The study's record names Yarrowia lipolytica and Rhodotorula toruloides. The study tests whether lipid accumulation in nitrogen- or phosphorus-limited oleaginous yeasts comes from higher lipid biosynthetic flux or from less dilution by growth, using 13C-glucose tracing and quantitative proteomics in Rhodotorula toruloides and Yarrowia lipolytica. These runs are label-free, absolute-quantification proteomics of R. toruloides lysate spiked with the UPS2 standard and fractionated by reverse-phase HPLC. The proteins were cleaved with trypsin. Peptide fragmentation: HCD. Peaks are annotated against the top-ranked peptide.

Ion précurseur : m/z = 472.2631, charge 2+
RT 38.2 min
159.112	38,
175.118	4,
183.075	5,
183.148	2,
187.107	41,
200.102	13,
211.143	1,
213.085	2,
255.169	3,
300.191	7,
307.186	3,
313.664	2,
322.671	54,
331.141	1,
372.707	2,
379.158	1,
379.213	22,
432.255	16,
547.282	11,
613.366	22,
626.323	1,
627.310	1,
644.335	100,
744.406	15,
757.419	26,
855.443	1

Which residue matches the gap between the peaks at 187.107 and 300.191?
Gap of 113.084 observed, consistent with residue mass 113.084 for leucine or isoleucine (L/I).

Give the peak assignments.
175.118,y1 +R
432.255,y4 +GTV
547.282,y5 +D
644.335,y6 +P
322.671,y6^2
757.419,y7 +L
379.213,y7^2
187.107,b2 +SV
300.191,b3 +L
626.323,y6-H2O
627.310,y6-NH3
313.664,y6-H2O^2
159.112,a2
183.148,int(LP-CO)
211.143,int(LP)
213.085,int(PD)

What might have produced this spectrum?
SVLPDGTVR (99%)

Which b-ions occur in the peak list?
b2 and b3.

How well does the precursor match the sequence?
From the calculated m/z, 472.2640, an error of -1.9 ppm follows.